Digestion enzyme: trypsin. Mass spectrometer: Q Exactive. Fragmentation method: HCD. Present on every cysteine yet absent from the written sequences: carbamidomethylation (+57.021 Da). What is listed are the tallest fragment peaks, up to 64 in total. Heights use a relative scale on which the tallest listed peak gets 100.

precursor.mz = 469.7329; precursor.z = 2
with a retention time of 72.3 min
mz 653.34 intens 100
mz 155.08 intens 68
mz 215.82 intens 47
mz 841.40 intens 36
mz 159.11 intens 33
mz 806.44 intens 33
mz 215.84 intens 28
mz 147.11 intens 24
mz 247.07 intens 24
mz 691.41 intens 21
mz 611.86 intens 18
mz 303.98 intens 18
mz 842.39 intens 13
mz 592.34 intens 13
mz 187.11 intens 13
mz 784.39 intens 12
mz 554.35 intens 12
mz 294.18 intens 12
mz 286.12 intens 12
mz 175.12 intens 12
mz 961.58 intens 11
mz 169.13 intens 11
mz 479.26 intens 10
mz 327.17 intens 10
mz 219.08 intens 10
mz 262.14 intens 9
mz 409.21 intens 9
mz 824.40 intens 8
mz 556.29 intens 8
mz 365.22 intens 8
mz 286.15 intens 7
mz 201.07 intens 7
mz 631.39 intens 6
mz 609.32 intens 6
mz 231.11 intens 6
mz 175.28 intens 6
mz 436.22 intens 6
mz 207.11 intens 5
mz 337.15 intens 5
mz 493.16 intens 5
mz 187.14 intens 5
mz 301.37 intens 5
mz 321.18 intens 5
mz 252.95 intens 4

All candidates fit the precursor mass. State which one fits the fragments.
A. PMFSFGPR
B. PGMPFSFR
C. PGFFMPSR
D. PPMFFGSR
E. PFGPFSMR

Best fit: B

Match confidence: secure
Fragment assignments: 175.12 y1 | 556.29 y4 | 653.34 y5 | 327.17 y5 2+ | 784.39 y6 | 841.40 y7 | 155.08 b2 | 286.12 b3